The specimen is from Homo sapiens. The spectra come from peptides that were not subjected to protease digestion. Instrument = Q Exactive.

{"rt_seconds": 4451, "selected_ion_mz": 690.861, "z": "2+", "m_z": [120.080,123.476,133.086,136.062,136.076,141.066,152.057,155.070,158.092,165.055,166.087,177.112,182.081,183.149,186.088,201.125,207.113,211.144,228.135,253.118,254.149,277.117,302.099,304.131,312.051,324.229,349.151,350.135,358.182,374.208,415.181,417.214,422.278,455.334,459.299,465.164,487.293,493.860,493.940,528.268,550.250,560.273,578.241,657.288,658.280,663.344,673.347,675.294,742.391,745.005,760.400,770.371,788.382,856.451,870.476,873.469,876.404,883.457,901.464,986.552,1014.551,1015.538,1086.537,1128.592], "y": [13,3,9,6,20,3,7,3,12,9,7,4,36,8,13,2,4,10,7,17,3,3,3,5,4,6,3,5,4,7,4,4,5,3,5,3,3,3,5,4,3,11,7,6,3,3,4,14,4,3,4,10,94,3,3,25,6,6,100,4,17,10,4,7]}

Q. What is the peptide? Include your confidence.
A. LPIYGEDIINAY
Chance of being right: 99%
Could also be: none found

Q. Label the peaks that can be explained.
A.
immonium Y: 136.08
internal-NA-CO: 158.09
y(1): 182.08
a(2): 183.15
internal-NA: 186.09
b(2): 211.14
internal-IN: 228.14
y(2): 253.12
internal-GED: 302.10
b(3): 324.23
y(3)-H2O: 349.15
y(3)-NH3: 350.14
internal-PIY: 374.21
internal-GEDI: 415.18
a(4): 459.30
internal-YGED: 465.16
b(4): 487.29
internal-PIYGE: 560.27
internal-PIYGED: 675.29
b(7)-H2O: 770.37
b(7): 788.38
a(8): 873.47
y(8)-H2O: 876.40
b(8)-H2O: 883.46
b(8): 901.46
a(9): 986.55
b(9): 1014.55
b(10): 1128.59

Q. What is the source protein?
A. Unconventional myosin-Va (MYO5A, Q9Y4I1), residues 116 to 127.

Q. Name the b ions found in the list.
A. b2, b3, b4, b7, b8, b9 and b10.